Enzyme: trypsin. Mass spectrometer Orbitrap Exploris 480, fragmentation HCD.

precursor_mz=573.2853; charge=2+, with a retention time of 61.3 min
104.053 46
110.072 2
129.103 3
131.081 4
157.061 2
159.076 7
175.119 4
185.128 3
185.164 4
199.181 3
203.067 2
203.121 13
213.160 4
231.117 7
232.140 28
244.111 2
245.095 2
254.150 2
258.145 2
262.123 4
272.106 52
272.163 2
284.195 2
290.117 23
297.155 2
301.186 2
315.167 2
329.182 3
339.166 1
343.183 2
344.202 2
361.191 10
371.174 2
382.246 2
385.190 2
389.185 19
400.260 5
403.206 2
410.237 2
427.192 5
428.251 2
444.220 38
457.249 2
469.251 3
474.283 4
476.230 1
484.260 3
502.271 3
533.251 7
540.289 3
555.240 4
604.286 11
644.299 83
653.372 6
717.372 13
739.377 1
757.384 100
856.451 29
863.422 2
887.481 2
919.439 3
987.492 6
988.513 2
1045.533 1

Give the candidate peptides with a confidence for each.
GTMVLAEPDGR (99%)

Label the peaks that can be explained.
immonium M (104.053); a2+ (131.081); b2+ (159.076); y1+ (175.119); int. LA (185.128); int. VL-CO (185.164); int. MV-CO (203.121); int. VL (213.160); int. MV (231.117); y2+ (232.140); a3+ (262.123); b3-H2O+ (272.106); int. VLA (284.195); b3+ (290.117); int. MVL (344.202); a4+ (361.191); b4-H2O+ (371.174); b4+ (389.185); y4-NH3+ (427.192); y4+ (444.220); b5-H2O+ (484.260); b5+ (502.271); y6+ (644.299); y7-H2O+ (739.377); y7+ (757.384); y8+ (856.451); y9+ (987.492)
Looks chimeric with: VGTGIIAGGPM[Oxidation]R/2 at m/z 572.81, with b3+ (258.145); b4+ (315.167); b5+ (428.251); y4+ (476.230); y5+ (533.251); y6+ (604.286); y7+ (717.372); y9+ (887.481)